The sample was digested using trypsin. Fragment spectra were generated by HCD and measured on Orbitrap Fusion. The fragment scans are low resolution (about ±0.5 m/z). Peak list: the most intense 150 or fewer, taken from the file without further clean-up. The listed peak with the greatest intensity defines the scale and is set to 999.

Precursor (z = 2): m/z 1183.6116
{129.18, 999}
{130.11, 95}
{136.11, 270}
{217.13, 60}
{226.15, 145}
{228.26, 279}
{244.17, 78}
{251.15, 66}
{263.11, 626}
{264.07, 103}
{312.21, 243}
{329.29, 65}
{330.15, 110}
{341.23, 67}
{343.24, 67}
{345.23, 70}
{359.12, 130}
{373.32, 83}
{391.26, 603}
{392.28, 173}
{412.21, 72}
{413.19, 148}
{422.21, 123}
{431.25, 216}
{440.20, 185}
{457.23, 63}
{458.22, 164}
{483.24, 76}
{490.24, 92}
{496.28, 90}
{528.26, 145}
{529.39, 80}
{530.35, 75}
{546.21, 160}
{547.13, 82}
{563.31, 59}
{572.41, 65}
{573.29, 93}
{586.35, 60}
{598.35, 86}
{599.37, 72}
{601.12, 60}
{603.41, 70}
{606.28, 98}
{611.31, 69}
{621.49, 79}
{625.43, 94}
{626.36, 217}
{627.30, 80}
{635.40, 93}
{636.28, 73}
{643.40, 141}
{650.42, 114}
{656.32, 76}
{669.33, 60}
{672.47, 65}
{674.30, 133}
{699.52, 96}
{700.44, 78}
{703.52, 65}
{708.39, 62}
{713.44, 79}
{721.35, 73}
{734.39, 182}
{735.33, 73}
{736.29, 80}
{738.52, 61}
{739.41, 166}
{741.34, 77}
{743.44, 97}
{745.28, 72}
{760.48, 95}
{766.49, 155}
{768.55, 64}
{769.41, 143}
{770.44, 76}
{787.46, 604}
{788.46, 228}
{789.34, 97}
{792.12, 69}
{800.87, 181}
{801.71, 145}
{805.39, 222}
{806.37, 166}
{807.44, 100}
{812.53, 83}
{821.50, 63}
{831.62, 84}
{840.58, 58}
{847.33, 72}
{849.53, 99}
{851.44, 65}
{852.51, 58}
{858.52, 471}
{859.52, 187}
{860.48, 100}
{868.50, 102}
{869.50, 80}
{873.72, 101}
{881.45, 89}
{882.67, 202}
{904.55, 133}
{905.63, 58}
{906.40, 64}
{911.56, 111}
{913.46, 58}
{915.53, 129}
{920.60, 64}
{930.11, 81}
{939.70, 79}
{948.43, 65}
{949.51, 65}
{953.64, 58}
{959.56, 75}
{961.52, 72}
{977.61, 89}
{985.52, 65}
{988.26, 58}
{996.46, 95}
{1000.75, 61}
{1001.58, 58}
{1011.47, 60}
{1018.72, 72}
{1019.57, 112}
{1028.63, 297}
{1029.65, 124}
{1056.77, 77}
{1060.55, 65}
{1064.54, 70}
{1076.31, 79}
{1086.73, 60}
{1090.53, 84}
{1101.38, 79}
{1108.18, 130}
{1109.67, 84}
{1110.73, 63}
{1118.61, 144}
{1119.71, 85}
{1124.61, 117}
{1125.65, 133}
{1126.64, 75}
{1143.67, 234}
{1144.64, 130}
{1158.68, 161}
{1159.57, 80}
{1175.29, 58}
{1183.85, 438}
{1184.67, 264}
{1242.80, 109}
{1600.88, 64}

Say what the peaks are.
263.11 [y2+ +PF] | 391.26 [y3+ +K] | 490.24 [y4+ +V] | 603.41 [y5+ +L] | 766.49 [y6+ +Y] | 881.45 [y7+ +D] | 996.46 [y8+ +D] | 1124.61 [y10+ +GA] | 217.13 [b2+ +DT] | 330.15 [b3+ +L] | 431.25 [b4+ +T] | 546.21 [b5+ +D] | 674.30 [b6+ +K] | 787.46 [b7+ +I] | 858.52 [b8+ +A] | 915.53 [b9+ +G] | 1028.63 [b10+ +L] | 1143.67 [b11+ +D] | 1242.80 [b12+ +V] | 1600.88 [b16+] | 373.32 [y3-H2O+] | 586.35 [y5-NH3+] | 312.21 [b3-H2O+] | 413.19 [b4-H2O+] | 528.26 [b5-H2O+] | 656.32 [b6-H2O+] | 769.41 [b7-H2O+] | 840.58 [b8-H2O+] | 1125.65 [b11-H2O+] | 136.11 [immonium Y] | 392.28 [y3+ M+1] | 788.46 [b7+ M+1] | 859.52 [b8+ M+1] | 1029.65 [b10+ M+1] | 1144.64 [b11+ M+1]

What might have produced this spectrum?
DTLTDKIAGLDVGADDYLVKPF (prob. 99%)

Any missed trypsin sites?
1, namely after K6.